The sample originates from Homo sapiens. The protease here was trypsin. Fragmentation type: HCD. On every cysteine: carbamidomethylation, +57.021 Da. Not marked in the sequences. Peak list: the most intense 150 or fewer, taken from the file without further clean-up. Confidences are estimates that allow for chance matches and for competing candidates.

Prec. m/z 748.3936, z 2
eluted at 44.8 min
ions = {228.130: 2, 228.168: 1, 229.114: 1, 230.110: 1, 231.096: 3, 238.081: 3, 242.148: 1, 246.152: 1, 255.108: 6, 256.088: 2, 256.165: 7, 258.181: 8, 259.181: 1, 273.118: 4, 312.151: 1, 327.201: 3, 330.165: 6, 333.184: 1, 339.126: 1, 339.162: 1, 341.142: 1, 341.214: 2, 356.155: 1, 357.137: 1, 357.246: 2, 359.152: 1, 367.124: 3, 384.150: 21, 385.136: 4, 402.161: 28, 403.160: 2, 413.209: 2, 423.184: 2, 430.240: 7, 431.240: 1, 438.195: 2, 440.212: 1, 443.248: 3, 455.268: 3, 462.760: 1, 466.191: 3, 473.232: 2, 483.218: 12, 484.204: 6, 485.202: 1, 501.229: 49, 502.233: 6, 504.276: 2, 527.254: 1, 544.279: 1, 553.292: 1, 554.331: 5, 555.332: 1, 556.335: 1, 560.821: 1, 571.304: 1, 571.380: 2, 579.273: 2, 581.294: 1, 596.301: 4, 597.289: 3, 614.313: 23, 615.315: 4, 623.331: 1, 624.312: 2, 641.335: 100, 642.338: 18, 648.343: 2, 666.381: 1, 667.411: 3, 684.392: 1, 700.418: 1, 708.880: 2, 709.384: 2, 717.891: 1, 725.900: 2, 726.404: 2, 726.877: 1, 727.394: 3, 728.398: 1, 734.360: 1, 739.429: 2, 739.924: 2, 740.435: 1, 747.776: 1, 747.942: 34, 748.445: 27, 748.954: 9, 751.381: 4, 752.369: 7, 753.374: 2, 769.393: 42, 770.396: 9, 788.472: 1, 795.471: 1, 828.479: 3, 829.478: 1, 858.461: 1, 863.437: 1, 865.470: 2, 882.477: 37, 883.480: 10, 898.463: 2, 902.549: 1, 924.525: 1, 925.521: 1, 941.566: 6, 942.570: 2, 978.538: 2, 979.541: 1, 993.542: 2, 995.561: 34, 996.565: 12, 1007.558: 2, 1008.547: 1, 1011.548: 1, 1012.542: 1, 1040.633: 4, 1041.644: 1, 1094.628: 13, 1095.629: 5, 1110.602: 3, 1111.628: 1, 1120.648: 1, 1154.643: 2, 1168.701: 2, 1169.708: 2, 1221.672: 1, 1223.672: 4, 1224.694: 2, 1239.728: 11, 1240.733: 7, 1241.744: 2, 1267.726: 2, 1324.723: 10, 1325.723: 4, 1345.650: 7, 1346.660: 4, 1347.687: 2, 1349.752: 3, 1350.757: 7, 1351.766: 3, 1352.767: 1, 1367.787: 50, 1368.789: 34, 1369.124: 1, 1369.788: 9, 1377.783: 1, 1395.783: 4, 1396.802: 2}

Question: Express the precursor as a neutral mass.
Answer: 1494.773 Da, the result of (m/z minus 1.00728) times 2.

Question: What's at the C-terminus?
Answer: R = arginine.

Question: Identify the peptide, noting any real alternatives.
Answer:
* [Carbamyl]-QTEVLLQPNPSAR, probability 0.99

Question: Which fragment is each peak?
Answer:
m/z 246.152: y2
m/z 333.184: y3
m/z 430.240: y4
m/z 544.279: y5
m/z 641.335: y6
m/z 769.393: y7
m/z 882.477: y8
m/z 995.561: y9
m/z 1094.628: y10
m/z 1223.672: y11
m/z 1324.723: y12
m/z 273.118: b2
m/z 402.161: b3
m/z 501.229: b4
m/z 614.313: b5
m/z 727.394: b6
m/z 413.209: y4-NH3
m/z 527.254: y5-NH3
m/z 623.331: y6-H2O
m/z 624.312: y6-NH3
m/z 751.381: y7-H2O
m/z 752.369: y7-NH3
m/z 978.538: y9-NH3
m/z 255.108: b2-H2O
m/z 384.150: b3-H2O
m/z 385.136: b3-NH3
m/z 483.218: b4-H2O
m/z 484.204: b4-NH3
m/z 596.301: b5-H2O
m/z 597.289: b5-NH3
m/z 473.232: a4
m/z 231.096: internal TE
m/z 242.148: internal LQ
m/z 330.165: internal TEV
m/z 443.248: internal TEVL
m/z 431.240: y4 iso1
m/z 502.233: b4 iso1
m/z 615.315: b5 iso1
m/z 642.338: y6 iso1
m/z 728.398: b6 iso1
m/z 753.374: y7-NH3 iso1
m/z 770.396: y7 iso1
m/z 883.480: y8 iso1
m/z 979.541: y9-NH3 iso1
m/z 996.565: y9 iso1
m/z 1095.629: y10 iso1
m/z 1325.723: y12 iso1